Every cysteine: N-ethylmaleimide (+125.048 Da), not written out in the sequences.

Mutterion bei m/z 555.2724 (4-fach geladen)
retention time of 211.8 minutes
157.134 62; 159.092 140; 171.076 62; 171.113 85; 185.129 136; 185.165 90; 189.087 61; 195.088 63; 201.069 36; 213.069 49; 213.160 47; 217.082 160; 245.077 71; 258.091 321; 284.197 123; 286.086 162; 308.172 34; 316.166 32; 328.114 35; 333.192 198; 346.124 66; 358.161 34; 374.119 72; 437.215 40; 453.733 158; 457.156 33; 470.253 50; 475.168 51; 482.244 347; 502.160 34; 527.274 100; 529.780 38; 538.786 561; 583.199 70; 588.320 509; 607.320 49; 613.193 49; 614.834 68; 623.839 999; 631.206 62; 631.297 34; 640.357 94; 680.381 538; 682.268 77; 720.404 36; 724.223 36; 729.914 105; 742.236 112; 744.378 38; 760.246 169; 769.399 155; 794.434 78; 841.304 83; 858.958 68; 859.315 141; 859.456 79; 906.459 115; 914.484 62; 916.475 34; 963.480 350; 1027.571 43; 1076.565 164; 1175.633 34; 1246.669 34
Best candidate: GCTDEEVLAVLGHELGHWK (0.99)
Calculated monoisotopic mass: 2217.0525 Da | Precursor mass error: +3.6 ppm | Share of listed intensity explained: 92%
Explained peaks: internal LA-CO = 157.134, immonium W = 159.092, internal AV = 171.113, internal LA = 185.129, internal VL-CO = 185.165, internal TD-CO = 189.087, internal GH = 195.088, internal VL = 213.160, internal TD = 217.082, internal DE = 245.077, a2 = 258.091, internal VLA = 284.197, b2 = 286.086, internal LGH = 308.172, y2-NH3 = 316.166, internal TDE-H2O = 328.114, y2 = 333.192, internal TDE = 346.124, internal EEV = 358.161, internal DEE = 374.119, internal LGHE = 437.215, y7^2+ = 453.733, y3 = 470.253, internal TDEE = 475.168, y8^2+ = 482.244, b4 = 502.160, y4 = 527.274, y9-H2O^2+ = 529.780, y9^2+ = 538.786, y10^2+ = 588.320, b5-H2O = 613.193, y11-H2O^2+ = 614.834, y11^2+ = 623.839, b5 = 631.206, y5 = 640.357, y12^2+ = 680.381, y13^2+ = 729.914, b6-H2O = 742.236, b6 = 760.246, y6 = 769.399, y14^2+ = 794.434, b7-H2O = 841.304, y15^2+ = 858.958, b7 = 859.315, y15^2+ 13C = 859.456, y7 = 906.459, y16^2+ = 916.475, y8 = 963.480, y9 = 1076.565, y10 = 1175.633, y11 = 1246.669

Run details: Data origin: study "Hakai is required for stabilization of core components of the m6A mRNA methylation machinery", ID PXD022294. The sample comes from Drosophila melanogaster. Proteins were proteolysed with trypsin. The instrument in this experiment was Q Exactive Plus; ions were fragmented by HCD.